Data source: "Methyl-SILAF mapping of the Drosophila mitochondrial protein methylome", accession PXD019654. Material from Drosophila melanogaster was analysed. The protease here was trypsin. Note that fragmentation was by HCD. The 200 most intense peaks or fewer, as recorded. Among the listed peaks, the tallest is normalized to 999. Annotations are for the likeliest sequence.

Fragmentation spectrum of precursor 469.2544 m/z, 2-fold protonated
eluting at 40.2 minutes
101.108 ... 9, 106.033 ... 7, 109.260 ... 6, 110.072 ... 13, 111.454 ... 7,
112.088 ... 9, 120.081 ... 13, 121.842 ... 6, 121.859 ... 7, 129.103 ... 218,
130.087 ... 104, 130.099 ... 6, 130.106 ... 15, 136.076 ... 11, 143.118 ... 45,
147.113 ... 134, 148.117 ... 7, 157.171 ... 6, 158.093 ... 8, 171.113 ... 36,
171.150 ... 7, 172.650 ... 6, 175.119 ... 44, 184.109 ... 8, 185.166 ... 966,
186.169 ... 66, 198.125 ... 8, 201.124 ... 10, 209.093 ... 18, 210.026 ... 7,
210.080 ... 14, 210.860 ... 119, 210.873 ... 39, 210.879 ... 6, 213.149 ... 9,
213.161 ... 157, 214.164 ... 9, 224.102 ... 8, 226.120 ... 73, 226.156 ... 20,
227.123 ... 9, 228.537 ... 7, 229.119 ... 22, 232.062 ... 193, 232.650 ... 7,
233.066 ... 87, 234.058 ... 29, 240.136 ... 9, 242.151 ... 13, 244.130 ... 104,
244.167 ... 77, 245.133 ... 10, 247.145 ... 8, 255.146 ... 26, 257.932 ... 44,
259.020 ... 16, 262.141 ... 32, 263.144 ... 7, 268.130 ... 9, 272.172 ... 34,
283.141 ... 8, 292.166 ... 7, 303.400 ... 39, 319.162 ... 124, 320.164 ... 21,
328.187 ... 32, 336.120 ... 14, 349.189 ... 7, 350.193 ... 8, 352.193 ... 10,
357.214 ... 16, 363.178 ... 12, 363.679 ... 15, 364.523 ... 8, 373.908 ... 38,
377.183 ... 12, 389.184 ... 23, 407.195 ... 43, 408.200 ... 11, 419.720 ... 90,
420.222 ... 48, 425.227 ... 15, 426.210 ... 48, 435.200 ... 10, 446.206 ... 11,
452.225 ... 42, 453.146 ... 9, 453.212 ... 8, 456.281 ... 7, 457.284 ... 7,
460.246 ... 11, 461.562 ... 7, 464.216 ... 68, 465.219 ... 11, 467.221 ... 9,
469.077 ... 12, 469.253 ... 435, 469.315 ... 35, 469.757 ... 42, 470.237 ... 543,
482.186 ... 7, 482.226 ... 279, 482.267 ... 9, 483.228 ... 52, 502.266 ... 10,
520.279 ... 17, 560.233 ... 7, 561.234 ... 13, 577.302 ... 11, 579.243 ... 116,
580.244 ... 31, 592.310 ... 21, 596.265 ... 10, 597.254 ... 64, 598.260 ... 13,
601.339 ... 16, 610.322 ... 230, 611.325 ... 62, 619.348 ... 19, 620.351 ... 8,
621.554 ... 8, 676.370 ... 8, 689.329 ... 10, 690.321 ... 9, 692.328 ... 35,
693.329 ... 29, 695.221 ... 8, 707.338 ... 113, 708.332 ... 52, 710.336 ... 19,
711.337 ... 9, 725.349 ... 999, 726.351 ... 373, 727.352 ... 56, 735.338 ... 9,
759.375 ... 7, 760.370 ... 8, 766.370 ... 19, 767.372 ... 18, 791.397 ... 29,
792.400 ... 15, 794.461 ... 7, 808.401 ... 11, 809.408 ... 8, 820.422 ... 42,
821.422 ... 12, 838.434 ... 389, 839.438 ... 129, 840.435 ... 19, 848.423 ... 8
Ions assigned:
immonium K 101.108
y1-H2O 129.103
y1-NH3 130.087
y1-H2O M+1 130.106
immonium Y 136.076
y1 147.113
y1 M+1 148.117
a2 185.166
a2 M+1 186.169
int ID-CO 201.124
b2 213.161
b2 M+1 214.164
int ID 229.119
y2-H2O 244.130
y2-H2O M+1 245.133
y2 262.141
y2 M+1 263.144
int KY 292.166
y3 319.162
y3 M+1 320.164
b3 328.187
int YGD 336.120
int KYG 349.189
int IDK 357.214
y6²⁺ 363.178
int DKY 407.195
int DKY M+1 408.200
y7²⁺ 419.720
y7²⁺ M+1 420.222
b4 456.281
p-H2O²⁺ 460.246
y4-H2O 464.216
y4-H2O M+1 465.219
p²⁺ 469.253
p²⁺ M+1 469.757
y4 482.226
y4 M+1 483.228
int IDKY 520.279
y5-H2O 592.310
b5-H2O 601.339
y5 610.322
y5 M+1 611.325
b5 619.348
b5 M+1 620.351
b6 676.370
y6-H2O 707.338
y6 725.349
y6 M+1 726.351
y6 M+2 727.352
b7 791.397
b7 M+1 792.400
y7-H2O 820.422
y7-H2O M+1 821.422
y7 838.434
y7 M+1 839.438
y7 M+2 840.435
Sequence: VIDKYGDK - 0.99
Mods: none | Formula: C42H68N10O14 | Bond coverage: 7 of 7 | From protein: BcDNA.GH08312 (Sap-r, Q9Y125)